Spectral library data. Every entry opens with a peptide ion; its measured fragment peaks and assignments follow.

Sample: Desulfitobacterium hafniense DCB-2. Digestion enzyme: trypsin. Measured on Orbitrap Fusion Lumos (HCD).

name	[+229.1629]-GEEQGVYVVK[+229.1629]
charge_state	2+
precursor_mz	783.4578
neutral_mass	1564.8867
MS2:
110.072;15
120.082;16
136.077;16 Y immonium
155.083;6
173.151;6
175.120;6
178.252;46
186.154;9
188.161;10
213.088;5
226.120;11
229.168;7
230.172;100 whole tag
241.142;11
259.199;6 a1
287.194;9 b1
311.209;5
313.246;5
343.257;8
367.232;6
370.138;6
376.279;48 y1
388.243;13 a2
410.243;11
416.238;18 b2
433.301;22
444.305;5
475.349;19 y2
481.276;24
504.339;5
517.286;15 a3
545.282;19 b3
561.361;11
566.366;10
574.416;10 y3
594.361;26
645.347;12 a4
648.394;11
673.342;19 b4
707.444;13
708.412;5
717.423;11
719.423;12
730.363;32 b5
735.426;16
737.481;21 y4
751.429;8
801.437;35 a6
829.432;39 b6
836.488;15
836.546;6 y5
864.471;5
886.526;13
893.575;13 y6
902.523;7
964.500;12 a7
992.496;50 b7
1091.566;28 b8
1150.675;5 y8
1190.633;16 b9
1407.775;5
1408.774;12
1410.786;14
1411.779;16
Chance of being right: 0.99

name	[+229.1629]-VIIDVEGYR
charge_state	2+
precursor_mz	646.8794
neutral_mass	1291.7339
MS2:
102.056;3 E immonium
112.088;3 R-17 immonium
115.088;3
116.072;4
136.077;29 Y immonium
158.094;18 y1-17
173.151;3
175.121;40 y1
176.161;3
186.155;4
187.109;4 internal DV-28
188.161;6
193.099;16 internal GY-28
199.182;4 internal II-28
201.125;2 internal ID-28
206.094;5
215.105;3 internal DV
221.094;5 internal GY
227.178;3 internal II
229.120;7 internal ID
230.172;73 whole tag
286.142;4 internal VEG
301.247;33 a1
304.132;3
321.159;13 y2-17
328.190;2 internal IDV
328.258;3
329.242;49 b1
338.186;4 y2
342.206;12 internal IID
344.149;3 internal DVE
360.170;4
378.181;14 y3-17
395.208;50 y3
401.171;2 internal DVEG
413.280;2
414.332;6 a2
441.275;3 internal IIDV
442.327;37 b2
507.225;6 y4-17
524.251;6 y4
527.417;2 a3
555.412;16 b3
598.455;3
606.294;4 y5-17
623.320;87 y5
637.875;3 precursor-18(2+)
670.440;100 b4
721.322;5 y6-17
738.349;12 y6
741.515;4 a5
769.510;22 b5
851.433;19 y7
870.558;4 a6
898.553;17 b6
955.575;17 b7
964.518;38 y8
1063.587;14
1090.644;2
1117.600;5
1120.609;6
1134.625;31
1135.625;42
1137.635;32
Chance of being right: 0.99

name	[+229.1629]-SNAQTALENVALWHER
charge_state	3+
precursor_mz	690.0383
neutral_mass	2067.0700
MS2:
102.056;6 E immonium
110.072;22 H immonium
157.135;8
159.093;16 W immonium
167.083;7
175.121;32 y1
178.253;12
186.125;9 internal NV-28
212.105;8
214.121;9 internal NV
215.141;6 internal LE-28
226.084;10 internal EN-18
230.172;14 whole tag
243.136;12 internal LE
244.095;10 internal EN
251.648;9
260.162;7
267.111;14 internal HE
285.158;7 internal NVA
304.165;14 y2
315.678;9
324.149;15 internal WH
348.684;11
357.198;66
366.203;25
376.279;6
378.719;6
392.716;39
401.722;6
424.198;23 y3-17
431.252;40 b2
441.225;29 y3
453.193;9 internal WHE
474.295;16 a3
502.290;55 b3
519.316;17
602.355;12 a4
610.279;9 y4-17
627.305;38 y4
630.349;73 b4
687.371;11
703.403;10 a5
713.387;41 b5-18
731.398;58 b5
740.390;35 y5
747.381;8
774.441;11 a6
784.425;14 b6-18
785.415;7 b6-17
794.402;7 y6-17
802.436;100 b6
811.428;82 y6
821.412;6
910.497;21 y7
915.521;24 b7
920.482;6
1007.515;7 y8-17
1024.541;36 y8
1044.564;18 b8
1136.564;13 y9-17
1153.584;33 y9
1158.608;13 b9
1164.553;6
1266.669;14 y10
Chance of being right: 0.99

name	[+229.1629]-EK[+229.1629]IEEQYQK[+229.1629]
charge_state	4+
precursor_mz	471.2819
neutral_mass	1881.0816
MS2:
101.072;11 Q immonium
102.056;6 E immonium
119.050;7
136.077;100 Y immonium
147.045;3
178.253;5
181.098;3
230.172;34 whole tag
240.100;5
241.084;5
243.667;5
244.159;6 y2-17(2+)
247.109;12
292.131;2 internal QY
331.221;2 a1
331.257;3
344.744;12
358.142;6
358.742;32 b2(2+)
359.215;6 b1
376.279;84 y1
401.287;37
414.791;3
415.284;36 b3(2+)
457.810;4
465.809;22
469.175;3
479.806;77 b4(2+)
486.328;5 y2-18
487.312;51 y2-17
504.338;56 y2
521.325;3
530.330;33
535.324;4 b5-18(2+)
543.834;6
544.328;67 b5(2+)
552.841;42
559.350;3
585.354;5
594.360;29
599.352;3 b6-18(2+)
599.847;4 b6-17(2+)
608.358;37 b6(2+)
632.366;3
658.373;2
658.875;3
667.402;16 y3
667.879;6
672.434;2
676.393;3
689.891;3 b7(2+)
800.479;4
801.477;5
804.486;3
904.532;2
929.524;3
930.522;5
946.548;3
947.547;5
950.554;4
958.605;3 b4
1058.579;5
1061.587;4
1087.648;5 b5
Chance of being right: 0.99

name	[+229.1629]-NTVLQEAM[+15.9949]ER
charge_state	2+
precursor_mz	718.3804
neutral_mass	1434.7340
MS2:
110.072;2
158.094;5 y1-17
175.120;24 y1
176.161;3
178.254;14
230.172;27 whole tag
242.151;4
258.110;5
269.127;5
287.137;4 y2-17
304.164;8 y2
316.221;5 a1
329.213;3
344.216;13 b1
352.165;3
359.170;4
370.175;4
371.195;2 internal LQE
376.279;3
401.238;3
417.270;8 a2
430.208;5
445.264;18 b2
457.764;3
458.239;15 y4-64
500.307;5
516.338;7 a3
526.322;3 b3-18
544.334;29 b3
587.284;2 y5-64
621.366;3
629.423;3 a4
634.850;3
643.362;30
657.419;26 b4
664.368;3
674.447;3
677.377;3
677.868;6
686.380;100 precursor-64(2+)
709.377;3 precursor-18(2+)
710.869;3
715.342;6 y6-64
757.483;5 a5
785.478;19 b5
828.426;9 y7-64
828.521;3
886.526;7 a6
897.495;3 b6-17
914.521;20 b6
927.496;8 y8-64
985.559;10 b7
1028.543;11 y9-64
1068.596;4 b8-64
1127.589;3
1128.588;3
1142.586;10
1196.605;4
1197.613;4
1199.607;5
1213.624;25
1214.624;26
1216.634;17
1217.632;21
Chance of being right: 0.99

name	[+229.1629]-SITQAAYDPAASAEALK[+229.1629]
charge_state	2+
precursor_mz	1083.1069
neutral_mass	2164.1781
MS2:
136.077;5 Y immonium
169.099;8 internal PA
173.151;6
176.161;8
186.155;5
188.161;8
230.116;7 internal TQ
230.172;100 whole tag
240.136;12 internal PAA
284.127;6 internal DPA
289.210;20 a1
299.195;5
301.154;7 internal TQA
309.159;9
317.206;77 b1
327.169;7 internal PAAS
355.165;5 internal DPAA
359.160;6 internal ASAE
376.280;69 y1
398.207;4 internal PAASA
402.296;32 a2
412.280;6 b2-18
430.291;52 b2
487.313;9
487.349;5
489.365;36 y2
503.344;10 a3
513.329;11 b3-18
527.251;8 internal PAASAE
531.340;47 b3
548.367;15
560.403;43 y3
598.289;10
615.373;6
631.404;25 a4
641.389;15 b4-18
659.399;76 b4
671.436;4 y4-18
689.447;18 y4
702.442;16 a5
730.437;71 b5
760.484;16 y5
773.480;8 a6
801.475;54 b6
847.517;22 y6
918.555;15 y7
929.520;5
932.529;4
936.545;7 a7
964.540;16 b7
989.592;5 y8
1062.549;7 b8-17
1068.635;6 y9-18
1079.567;62 b8
1080.570;65 b8 iso1
1086.646;64 y9
1087.649;67 y9 iso1
1201.674;7 y10
1202.676;9 y10 iso1
1248.662;6
1364.739;4 y11
1365.741;7
1436.779;7
1507.817;4
Chance of being right: 0.99